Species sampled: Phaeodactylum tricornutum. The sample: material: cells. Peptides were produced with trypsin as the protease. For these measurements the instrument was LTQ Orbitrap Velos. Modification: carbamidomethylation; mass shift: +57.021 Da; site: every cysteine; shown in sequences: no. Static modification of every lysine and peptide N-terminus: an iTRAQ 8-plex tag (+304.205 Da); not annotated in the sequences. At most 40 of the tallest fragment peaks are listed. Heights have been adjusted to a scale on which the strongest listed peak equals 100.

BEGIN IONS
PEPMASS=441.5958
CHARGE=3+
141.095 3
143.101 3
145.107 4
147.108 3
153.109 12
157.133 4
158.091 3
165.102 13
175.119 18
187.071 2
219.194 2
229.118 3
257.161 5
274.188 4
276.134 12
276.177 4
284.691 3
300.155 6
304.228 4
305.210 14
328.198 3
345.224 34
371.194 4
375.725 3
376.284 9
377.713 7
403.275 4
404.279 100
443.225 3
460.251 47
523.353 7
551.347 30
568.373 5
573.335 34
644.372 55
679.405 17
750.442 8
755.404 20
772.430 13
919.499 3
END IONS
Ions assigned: 175.119 [y1+ +R], 274.188 [y2+ +V], 345.224 [y3+ +A], 460.251 [y4+ +D], 573.335 [y5+ +L], 644.372 [y6+ +A], 772.430 [y7+ +Q], 919.499 [y8+ +F], 404.279 [b1+ +V], 551.347 [b2+ +F], 679.405 [b3+ +Q], 750.442 [b4+ +A], 158.091 [y1-NH3+], 257.161 [y2-NH3+], 328.198 [y3-NH3+], 443.225 [y4-NH3+], 755.404 [y7-NH3+], 377.713 [y7-H2O++], 376.284 [a1+], 523.353 [a2+], 187.071 [internal-DA], 229.118 [internal-LD], 276.134 [internal-FQ], 300.155 [internal-ALD], 371.194 [internal-ALDA], 305.210 [whole tag]
Best candidate: VFQALDAVR
ID confidence: very strong
Could also be: nothing close
Theoretical neutral mass: 1321.7661 Da
Mass error: -0.4 ppm
Bond coverage: 8 of 8
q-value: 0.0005
From protein: SSD domain-containing protein (PHATR_46867, B5Y414)
Location: 160-168
Species: Phaeodactylum tricornutum
Neutral mass: 1321.766 Da
Order not fixed by the main ion series: none